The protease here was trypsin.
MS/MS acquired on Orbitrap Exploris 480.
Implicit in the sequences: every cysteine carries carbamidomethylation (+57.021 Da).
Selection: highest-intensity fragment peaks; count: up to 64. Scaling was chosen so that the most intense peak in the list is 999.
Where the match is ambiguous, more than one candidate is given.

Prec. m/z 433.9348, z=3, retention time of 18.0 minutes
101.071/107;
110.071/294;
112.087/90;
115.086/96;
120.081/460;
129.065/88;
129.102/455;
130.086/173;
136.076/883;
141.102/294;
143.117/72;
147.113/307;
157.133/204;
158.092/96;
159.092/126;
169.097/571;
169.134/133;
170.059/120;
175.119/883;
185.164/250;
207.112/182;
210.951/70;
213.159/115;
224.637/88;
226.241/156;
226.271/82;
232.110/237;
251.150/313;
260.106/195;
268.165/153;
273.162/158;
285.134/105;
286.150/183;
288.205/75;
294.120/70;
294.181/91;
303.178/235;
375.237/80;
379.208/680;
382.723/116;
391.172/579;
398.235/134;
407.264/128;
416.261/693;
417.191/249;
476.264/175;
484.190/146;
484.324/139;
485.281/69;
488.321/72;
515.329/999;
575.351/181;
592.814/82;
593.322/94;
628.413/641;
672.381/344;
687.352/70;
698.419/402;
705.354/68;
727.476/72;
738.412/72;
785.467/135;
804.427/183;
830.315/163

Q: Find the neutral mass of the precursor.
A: Multiplying (m/z − 1.00728) by 3 gives a neutral mass of 1298.783 Da.

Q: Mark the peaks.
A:
101.071 → immonium Q
110.071 → immonium H
112.087 → immonium R-NH3
158.092 → y1-NH3
175.119 → y1
251.150 → b2
286.150 → y2-NH3
294.181 → internal PPV
303.178 → y2
379.208 → b3
407.264 → internal PPVI
416.261 → y3
476.264 → b4
515.329 → y4
628.413 → y5
672.381 → b6
727.476 → y6
785.467 → b7

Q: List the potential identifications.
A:
1. LHQPPVIVLQR (99%)

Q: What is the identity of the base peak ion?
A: That's y4 at m/z 515.329, in other words the last 4 residues (VLQR), charge 1+.